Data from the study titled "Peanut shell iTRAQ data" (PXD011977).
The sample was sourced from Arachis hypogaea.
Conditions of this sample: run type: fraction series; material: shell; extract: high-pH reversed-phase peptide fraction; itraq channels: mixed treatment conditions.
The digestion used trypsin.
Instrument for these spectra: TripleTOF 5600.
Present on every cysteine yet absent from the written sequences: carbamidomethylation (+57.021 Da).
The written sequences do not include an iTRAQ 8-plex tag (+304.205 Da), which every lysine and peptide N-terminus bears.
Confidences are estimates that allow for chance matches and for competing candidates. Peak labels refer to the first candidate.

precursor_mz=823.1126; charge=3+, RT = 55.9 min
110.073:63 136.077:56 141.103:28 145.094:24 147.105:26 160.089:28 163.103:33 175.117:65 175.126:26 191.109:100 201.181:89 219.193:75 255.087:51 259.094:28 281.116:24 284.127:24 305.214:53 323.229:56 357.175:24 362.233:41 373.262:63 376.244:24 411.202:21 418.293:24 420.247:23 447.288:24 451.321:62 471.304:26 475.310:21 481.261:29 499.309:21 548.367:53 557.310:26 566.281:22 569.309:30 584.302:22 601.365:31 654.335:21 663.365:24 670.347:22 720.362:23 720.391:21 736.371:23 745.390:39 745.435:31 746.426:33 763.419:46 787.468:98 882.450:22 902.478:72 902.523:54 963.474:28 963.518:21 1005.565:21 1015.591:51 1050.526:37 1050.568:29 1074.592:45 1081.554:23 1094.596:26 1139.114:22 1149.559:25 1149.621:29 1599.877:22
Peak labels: 175.117: y1; 376.244: b1; 447.288: b2; 566.281: y10-H2O++; 663.365: y5; 763.419: b5; 963.474: y8; 1005.565: b7; 1050.526: y9; 1074.592: b8-H2O; 1149.559: y10
Best hit: AASQTLESLLVSGDQDFLIR [very likely]
Modifications: only the fixed ones
Formula: C101[13C]7H179N28[15N]O36
Precursor mass error: -4.6 ppm
Intensity explained: 15%
Bonds covered: 9 of 19
Neutral mass: 2466.316 Da